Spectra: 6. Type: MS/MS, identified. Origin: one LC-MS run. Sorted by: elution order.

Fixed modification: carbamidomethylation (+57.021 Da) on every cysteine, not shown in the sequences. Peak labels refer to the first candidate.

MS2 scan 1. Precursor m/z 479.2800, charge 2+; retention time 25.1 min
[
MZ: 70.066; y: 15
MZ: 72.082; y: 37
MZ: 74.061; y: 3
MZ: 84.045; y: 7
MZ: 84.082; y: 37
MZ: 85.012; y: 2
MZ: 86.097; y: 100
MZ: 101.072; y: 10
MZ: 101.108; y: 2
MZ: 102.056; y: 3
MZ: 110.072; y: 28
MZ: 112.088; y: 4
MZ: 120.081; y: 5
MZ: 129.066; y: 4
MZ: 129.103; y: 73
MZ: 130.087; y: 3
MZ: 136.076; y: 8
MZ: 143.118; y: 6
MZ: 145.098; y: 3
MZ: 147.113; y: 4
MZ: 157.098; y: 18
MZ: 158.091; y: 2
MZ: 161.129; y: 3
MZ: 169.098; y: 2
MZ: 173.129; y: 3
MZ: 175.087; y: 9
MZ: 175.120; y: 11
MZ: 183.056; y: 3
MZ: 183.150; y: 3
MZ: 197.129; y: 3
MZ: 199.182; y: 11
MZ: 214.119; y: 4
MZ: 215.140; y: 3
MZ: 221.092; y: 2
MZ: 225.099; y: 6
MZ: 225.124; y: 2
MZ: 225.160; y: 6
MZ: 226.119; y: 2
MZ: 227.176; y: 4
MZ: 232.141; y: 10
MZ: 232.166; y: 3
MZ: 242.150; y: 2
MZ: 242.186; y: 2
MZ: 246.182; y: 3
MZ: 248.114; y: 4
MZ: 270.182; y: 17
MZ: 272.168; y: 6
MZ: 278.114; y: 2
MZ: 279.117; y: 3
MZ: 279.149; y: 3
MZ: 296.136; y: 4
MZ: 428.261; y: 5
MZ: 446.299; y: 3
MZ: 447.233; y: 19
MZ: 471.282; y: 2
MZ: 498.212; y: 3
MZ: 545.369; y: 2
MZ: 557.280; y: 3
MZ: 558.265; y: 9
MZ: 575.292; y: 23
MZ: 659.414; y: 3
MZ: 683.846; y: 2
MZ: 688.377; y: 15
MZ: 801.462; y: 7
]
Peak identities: 175.120 (y1 +R), 447.233 (y4 +GTN), 575.292 (y5 +Q), 688.377 (y6 +L), 801.462 (y7 +L), 157.098 (b2 +GV), 270.182 (b3 +L), 158.091 (y1-NH3), 557.280 (y5-H2O), 558.265 (y5-NH3), 129.103 (a2), 242.186 (a3), 199.182 (internal-LL-CO), 227.176 (internal-LL), 242.150 (internal-LQ), 72.082 (immonium V), 74.061 (immonium T), 84.045 (immonium Q-NH3), 86.097 (immonium L/I), 101.072 (immonium Q), 112.088 (immonium R-NH3)
Hits:
#1 GVLLQGTNR [almost certain]
Bond coverage: 5 of 8

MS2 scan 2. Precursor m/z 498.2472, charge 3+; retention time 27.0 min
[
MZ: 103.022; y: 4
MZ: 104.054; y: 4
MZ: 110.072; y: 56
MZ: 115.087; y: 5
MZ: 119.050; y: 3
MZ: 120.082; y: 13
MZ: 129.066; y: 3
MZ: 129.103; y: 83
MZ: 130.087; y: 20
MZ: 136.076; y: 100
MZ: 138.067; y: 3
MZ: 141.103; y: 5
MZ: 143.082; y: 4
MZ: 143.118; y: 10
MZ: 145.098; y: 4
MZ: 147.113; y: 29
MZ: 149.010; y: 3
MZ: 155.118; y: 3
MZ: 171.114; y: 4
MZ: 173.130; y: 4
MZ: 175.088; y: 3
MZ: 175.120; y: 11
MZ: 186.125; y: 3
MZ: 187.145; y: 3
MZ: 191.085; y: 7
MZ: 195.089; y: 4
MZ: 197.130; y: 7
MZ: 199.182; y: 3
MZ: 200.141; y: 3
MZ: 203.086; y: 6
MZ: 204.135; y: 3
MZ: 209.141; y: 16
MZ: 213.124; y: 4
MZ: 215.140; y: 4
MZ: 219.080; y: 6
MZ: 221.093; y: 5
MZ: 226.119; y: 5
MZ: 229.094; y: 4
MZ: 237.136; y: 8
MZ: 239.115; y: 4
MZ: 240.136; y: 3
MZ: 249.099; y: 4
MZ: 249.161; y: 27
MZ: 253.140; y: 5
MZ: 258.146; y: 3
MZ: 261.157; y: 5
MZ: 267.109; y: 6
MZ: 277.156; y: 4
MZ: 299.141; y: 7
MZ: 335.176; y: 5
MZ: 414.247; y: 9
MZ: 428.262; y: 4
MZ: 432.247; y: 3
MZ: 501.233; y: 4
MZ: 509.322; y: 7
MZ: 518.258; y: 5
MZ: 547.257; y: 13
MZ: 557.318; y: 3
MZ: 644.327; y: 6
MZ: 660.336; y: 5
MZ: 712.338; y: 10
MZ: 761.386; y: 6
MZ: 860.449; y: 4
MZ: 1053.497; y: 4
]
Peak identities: 147.113 (y1 +K), 261.157 (y2 +N), 518.258 (y4 +QE), 712.338 (y6 +GH), 277.156 (b2 +IY), 129.103 (y1-H2O), 130.087 (y1-NH3), 501.233 (y4-NH3), 249.161 (a2), 143.118 (internal-IG-CO), 171.114 (internal-IG), 195.089 (internal-GH), 221.093 (internal-YG), 229.094 (internal-GGN), 110.072 (immonium H), 136.076 (immonium Y)
Hits:
#1 IYYGGNIGHQENK [almost certain]
Bond coverage: 5 of 12

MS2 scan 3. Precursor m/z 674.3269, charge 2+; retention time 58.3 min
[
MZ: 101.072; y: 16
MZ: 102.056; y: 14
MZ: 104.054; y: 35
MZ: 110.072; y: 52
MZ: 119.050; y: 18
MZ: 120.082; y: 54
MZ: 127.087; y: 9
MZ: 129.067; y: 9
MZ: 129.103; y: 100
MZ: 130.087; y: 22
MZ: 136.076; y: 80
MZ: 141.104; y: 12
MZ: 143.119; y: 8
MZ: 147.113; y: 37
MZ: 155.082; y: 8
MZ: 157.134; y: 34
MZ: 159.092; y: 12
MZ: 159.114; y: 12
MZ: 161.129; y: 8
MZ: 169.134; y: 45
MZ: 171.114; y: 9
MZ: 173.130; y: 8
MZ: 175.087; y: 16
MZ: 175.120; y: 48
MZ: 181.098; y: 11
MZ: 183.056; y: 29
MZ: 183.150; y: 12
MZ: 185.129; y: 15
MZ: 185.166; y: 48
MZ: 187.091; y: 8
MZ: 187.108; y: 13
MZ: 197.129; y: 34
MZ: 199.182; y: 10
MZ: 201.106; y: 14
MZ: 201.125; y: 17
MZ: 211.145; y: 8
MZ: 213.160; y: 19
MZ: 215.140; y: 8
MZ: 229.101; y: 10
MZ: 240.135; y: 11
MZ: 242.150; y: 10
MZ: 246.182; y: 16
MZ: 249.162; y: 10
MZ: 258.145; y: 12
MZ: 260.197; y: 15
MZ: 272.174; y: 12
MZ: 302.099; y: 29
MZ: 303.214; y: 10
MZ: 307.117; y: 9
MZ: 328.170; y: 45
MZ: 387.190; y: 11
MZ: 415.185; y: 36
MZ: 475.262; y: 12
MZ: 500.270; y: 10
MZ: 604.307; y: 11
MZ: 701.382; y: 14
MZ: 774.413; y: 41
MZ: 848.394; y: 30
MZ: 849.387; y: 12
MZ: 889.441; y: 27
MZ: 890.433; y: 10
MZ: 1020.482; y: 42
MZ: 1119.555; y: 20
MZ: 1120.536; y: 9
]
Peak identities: 175.120 (y1 +R), 475.262 (y4 +ATQ), 604.307 (y5 +E), 774.413 (y7 +GL), 889.441 (y8 +D), 1020.482 (y9 +M), 1119.555 (y10 +V), 229.101 (b2 +MP), 328.170 (b3 +V), 201.106 (a2), 415.185 (internal-DGLE), 101.072 (immonium Q), 102.056 (immonium E), 104.054 (immonium M)
Hits:
#1 MPVMDGLEATQR [almost certain]
Bond coverage: 7 of 11

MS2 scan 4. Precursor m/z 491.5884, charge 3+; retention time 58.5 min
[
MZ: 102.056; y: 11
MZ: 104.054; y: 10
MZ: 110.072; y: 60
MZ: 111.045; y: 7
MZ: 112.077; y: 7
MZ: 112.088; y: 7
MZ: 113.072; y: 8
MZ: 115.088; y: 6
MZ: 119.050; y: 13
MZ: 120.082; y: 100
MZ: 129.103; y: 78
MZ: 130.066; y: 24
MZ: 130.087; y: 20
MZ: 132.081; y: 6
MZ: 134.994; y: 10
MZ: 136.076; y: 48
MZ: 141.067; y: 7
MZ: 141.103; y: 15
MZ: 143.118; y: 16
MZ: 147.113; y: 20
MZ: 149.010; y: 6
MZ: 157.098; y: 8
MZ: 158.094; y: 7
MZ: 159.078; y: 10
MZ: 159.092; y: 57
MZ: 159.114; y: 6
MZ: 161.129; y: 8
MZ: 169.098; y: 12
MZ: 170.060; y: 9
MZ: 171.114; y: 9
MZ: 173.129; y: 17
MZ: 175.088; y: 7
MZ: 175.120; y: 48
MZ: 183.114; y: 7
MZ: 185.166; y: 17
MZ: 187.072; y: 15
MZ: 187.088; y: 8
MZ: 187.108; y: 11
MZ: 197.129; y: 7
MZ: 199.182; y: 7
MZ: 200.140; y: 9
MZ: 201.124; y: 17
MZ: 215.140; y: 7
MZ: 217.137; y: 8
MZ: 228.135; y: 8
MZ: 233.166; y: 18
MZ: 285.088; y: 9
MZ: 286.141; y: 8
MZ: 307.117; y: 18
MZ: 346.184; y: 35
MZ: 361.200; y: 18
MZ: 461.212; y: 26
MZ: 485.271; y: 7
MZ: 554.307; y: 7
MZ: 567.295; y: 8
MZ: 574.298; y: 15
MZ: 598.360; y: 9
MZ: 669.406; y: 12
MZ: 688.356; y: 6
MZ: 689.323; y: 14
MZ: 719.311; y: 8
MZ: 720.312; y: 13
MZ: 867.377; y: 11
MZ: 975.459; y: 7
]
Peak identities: 175.120 (y1 +R), 346.184 (y3 +GN), 461.212 (y4 +D), 574.298 (y5 +L), 689.323 (y6 +D), 200.140 (b2 +AK), 485.271 (b5 +GVE), 598.360 (b6 +I), 158.094 (y1-NH3), 183.114 (b2-NH3), 286.141 (internal-GVE), 102.056 (immonium E), 112.088 (immonium R-NH3), 159.092 (immonium W)
Hits:
#1 AKGVEIWDLDGNR [almost certain]
Bond coverage: 8 of 12

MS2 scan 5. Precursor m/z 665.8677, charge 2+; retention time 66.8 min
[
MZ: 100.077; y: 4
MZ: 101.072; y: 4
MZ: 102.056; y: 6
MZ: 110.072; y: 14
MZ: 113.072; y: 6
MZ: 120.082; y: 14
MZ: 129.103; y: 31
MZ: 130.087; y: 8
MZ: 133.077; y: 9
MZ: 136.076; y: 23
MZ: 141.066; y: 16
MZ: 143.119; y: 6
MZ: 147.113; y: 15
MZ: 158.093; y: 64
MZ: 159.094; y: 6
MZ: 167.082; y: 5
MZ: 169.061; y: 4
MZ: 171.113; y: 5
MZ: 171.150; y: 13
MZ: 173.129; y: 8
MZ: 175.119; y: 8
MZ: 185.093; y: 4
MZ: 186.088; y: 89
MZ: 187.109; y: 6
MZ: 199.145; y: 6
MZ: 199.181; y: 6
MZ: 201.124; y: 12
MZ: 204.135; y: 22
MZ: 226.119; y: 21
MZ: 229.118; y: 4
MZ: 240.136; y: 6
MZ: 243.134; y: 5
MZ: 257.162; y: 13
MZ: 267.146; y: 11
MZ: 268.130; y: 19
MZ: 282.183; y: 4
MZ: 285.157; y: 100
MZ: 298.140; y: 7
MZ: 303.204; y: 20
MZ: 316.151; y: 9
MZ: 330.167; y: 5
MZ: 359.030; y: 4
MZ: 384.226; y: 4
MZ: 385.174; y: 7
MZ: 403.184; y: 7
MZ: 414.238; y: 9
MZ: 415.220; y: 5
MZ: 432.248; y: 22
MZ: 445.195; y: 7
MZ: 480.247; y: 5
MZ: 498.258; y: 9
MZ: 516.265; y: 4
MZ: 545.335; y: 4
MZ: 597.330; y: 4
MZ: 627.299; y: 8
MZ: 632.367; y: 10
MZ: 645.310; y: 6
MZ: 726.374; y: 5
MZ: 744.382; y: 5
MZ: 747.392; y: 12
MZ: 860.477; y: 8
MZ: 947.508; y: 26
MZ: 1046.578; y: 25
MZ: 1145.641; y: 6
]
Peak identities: 147.113 (y1 +K), 204.135 (y2 +G), 303.204 (y3 +V), 432.248 (y4 +E), 545.335 (y5 +I), 632.367 (y6 +S), 747.392 (y7 +D), 860.477 (y8 +L), 947.508 (y9 +S), 1046.578 (y10 +V), 1145.641 (y11 +V), 186.088 (b2 +NA), 285.157 (b3 +V), 384.226 (b4 +V), 129.103 (y1-H2O), 130.087 (y1-NH3), 187.109 (y2-NH3), 414.238 (y4-H2O), 415.220 (y4-NH3), 169.061 (b2-NH3), 267.146 (b3-H2O), 268.130 (b3-NH3), 158.093 (a2), 257.162 (a3), 143.119 (internal-AV-CO), 171.113 (internal-AV), 171.150 (internal-VV-CO), 173.129 (internal-SL-CO), 199.145 (internal-VV), 201.124 (internal-SL), 229.118 (internal-LD), 243.134 (internal-IE), 298.140 (internal-SLD-H2O), 316.151 (internal-SLD), 330.167 (internal-SIE), 403.184 (internal-SLDS), 445.195 (internal-DSIE), 102.056 (immonium E)
Hits:
#1 NAVVSLDSIEVGK [almost certain]
Bond coverage: 11 of 12

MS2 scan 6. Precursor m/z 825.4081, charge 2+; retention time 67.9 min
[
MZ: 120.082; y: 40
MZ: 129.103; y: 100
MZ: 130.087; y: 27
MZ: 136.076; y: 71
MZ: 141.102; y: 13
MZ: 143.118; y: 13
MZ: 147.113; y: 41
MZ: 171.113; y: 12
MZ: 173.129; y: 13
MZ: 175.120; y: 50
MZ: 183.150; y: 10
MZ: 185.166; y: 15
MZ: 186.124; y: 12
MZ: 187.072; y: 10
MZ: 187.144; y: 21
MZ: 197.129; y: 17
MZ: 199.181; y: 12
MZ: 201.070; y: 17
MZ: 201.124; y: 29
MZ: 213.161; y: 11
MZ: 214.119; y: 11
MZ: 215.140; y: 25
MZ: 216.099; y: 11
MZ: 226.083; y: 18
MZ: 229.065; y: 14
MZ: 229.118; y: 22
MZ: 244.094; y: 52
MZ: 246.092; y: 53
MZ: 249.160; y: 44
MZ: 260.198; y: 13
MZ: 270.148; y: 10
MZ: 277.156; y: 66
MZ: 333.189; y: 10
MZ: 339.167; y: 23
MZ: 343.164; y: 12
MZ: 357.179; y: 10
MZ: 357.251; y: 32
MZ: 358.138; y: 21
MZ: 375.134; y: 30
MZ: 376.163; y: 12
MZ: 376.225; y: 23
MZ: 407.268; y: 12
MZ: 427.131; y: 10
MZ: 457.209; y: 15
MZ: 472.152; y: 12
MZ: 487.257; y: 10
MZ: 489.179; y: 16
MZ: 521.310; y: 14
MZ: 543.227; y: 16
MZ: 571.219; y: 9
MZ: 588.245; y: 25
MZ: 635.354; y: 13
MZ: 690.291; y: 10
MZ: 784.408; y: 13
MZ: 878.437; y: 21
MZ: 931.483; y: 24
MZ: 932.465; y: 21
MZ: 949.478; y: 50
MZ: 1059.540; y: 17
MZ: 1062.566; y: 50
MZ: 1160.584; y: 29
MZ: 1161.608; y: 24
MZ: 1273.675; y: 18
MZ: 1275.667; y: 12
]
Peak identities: 147.113 (y1 +K), 260.198 (y2 +L), 407.268 (y3 +F), 521.310 (y4 +N), 635.354 (y5 +N), 878.437 (y7 +NE), 949.478 (y8 +A), 1062.566 (y9 +I), 1275.667 (y11 +NV), 246.092 (b2 +MN), 375.134 (b3 +E), 489.179 (b4 +N), 588.245 (b5 +V), 129.103 (y1-H2O), 130.087 (y1-NH3), 229.065 (b2-NH3), 472.152 (b4-NH3), 571.219 (b5-NH3), 343.164 (internal-ENV), 358.138 (internal-NEN), 376.163 (internal-NNF), 457.209 (internal-NENV), 120.082 (immonium F)
Hits:
#1 MNENVIANENNFLK [almost certain]
Bond coverage: 11 of 13

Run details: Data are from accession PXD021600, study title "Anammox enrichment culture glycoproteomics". Species listed for the study: Candidatus Kuenenia stuttgartensis and Candidatus Brocadia sapporoensis. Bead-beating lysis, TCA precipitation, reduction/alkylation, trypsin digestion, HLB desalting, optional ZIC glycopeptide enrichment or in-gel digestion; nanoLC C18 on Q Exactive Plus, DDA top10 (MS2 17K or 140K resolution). Sample conditions: material: enrichment culture biomass. The protease here was trypsin. These are HCD spectra.